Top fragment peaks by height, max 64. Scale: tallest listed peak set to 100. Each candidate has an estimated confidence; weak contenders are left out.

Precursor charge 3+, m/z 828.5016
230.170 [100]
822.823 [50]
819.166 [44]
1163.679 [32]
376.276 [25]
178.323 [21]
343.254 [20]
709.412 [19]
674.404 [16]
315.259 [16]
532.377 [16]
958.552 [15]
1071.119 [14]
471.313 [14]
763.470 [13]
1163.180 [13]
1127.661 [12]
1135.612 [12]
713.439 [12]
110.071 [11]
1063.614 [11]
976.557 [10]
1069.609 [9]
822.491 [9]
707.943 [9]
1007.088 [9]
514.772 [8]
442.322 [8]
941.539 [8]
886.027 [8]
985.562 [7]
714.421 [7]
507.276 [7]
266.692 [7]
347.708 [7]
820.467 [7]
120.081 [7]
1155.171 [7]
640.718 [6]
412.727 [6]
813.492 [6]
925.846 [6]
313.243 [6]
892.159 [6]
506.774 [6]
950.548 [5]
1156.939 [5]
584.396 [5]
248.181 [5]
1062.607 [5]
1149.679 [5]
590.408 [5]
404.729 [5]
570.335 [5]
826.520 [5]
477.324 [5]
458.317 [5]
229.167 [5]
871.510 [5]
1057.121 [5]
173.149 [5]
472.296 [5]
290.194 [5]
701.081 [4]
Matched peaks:
* 376.276 = y1
* 532.377 = y2
* 266.692 = y2²⁺
* 976.557 = y6
* 886.027 = y11²⁺
* 950.548 = y12²⁺
* 1007.088 = y13²⁺
* 1071.119 = y14²⁺
* 343.254 = b1
* 471.313 = b2
* 584.396 = b3
* 713.439 = b4
* 826.520 = b5
* 958.552 = y6-H2O
* 707.943 = y8-H2O²⁺
* 941.539 = y12-H2O²⁺
* 1062.607 = y14-NH3²⁺
* 315.259 = a1
* 822.491 = precursor-H2O³⁺
* 822.823 = precursor-NH3³⁺
* 230.170 = cleaved tag
Suggested sequence: [+229.1629]-IQLELN[-17.0265]QVK[+229.1629]SEIDRK[+229.1629]
Match probability: 40%
Other contenders: [+229.1629]-IQLELNQ[-17.0265]VK[+229.1629]SEIDRK[+229.1629], 30%
Too few site-determining ions to place the modification firmly.
Measured neutral mass: 2482.483 Da

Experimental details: Taxonomy: Mus musculus. Recorded for this sample: strain: C57BL/6J; material: quadriceps muscle; extract: TiO2 phosphopeptide enrichment (acetyl-lysine flow-through); sex: male; mixed groups: young, aged, aged + Corylin, pooled reference. enzyme=trypsin. Measurements were performed with Orbitrap Fusion Lumos as the instrument.